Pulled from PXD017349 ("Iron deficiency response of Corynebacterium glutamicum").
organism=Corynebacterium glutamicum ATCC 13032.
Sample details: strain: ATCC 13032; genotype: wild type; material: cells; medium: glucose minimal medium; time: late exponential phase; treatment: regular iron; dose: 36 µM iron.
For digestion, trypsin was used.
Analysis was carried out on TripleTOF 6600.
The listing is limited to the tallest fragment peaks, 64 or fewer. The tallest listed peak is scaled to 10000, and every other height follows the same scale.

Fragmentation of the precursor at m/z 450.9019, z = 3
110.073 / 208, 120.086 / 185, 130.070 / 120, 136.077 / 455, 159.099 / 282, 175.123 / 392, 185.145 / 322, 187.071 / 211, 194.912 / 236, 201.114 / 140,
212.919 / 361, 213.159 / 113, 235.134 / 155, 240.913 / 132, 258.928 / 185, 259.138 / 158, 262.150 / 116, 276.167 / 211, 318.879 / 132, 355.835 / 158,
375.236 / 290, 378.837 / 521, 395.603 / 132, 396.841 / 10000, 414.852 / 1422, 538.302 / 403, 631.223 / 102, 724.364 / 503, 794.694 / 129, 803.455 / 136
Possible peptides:
- VIADEVGEYVTR, probability 0.90
Modified residues: none | Cleavages seen: 5 of 11 | From protein: assimilatory sulfite reductase (ferredoxin) (Cgl2817, Q8NLW9) | Residues: 522-533 | Taxon: Corynebacterium glutamicum | Measured neutral mass: 1349.684 Da
Annotated peaks:
| m/z | ion |
|---|---|
| 136.077 | imm Y |
| 213.159 | b2 |
| 259.138 | y2-NH3 |
| 276.167 | y2 |
| 375.236 | y3 |
| 538.302 | y4 |
| 724.364 | y6 |